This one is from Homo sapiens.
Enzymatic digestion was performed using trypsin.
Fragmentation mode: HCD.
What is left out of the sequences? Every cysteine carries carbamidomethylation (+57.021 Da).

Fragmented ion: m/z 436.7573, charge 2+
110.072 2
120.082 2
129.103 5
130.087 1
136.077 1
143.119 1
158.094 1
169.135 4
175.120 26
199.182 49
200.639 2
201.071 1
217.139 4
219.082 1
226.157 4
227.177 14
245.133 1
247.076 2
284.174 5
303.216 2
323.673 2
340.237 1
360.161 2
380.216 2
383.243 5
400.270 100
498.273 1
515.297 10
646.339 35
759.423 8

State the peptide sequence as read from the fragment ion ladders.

From precursor m/z 436.7573 and charge 2+, the neutral mass comes to 871.500 Da.

Start at 19.018 (water plus a proton) and follow the y series from the C-terminus:
y1 175.120: +156.102 = R
y2 303.216: +128.096 = K
y3 400.270: +97.054 = P
y4 515.297: +115.027 = D
y5 646.339: +131.042 = M
y6 759.423: +113.084 = L/I
From the last y ion to the intact peptide (MH+): 113.08 = L/I

The matched peptide reads LLMDPKR and has a calculated mass of 871.495 Da. The ladders do not distinguish L from I.

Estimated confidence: near certain, 99%
Assigned peaks: y3 = 400.270, a2 = 199.182, y5 = 646.339, y1 = 175.120, b2 = 227.177, y4 = 515.297, y6 = 759.423, y3-17 = 383.243, internal PK = 226.157, internal LM-28 = 217.139, internal MD = 247.076, y6^2 = 380.216, y5^2 = 323.673, internal LMD = 360.161, y2 = 303.216, y1-17 = 158.094, internal LM = 245.133, internal MD-28 = 219.082, y4-17 = 498.273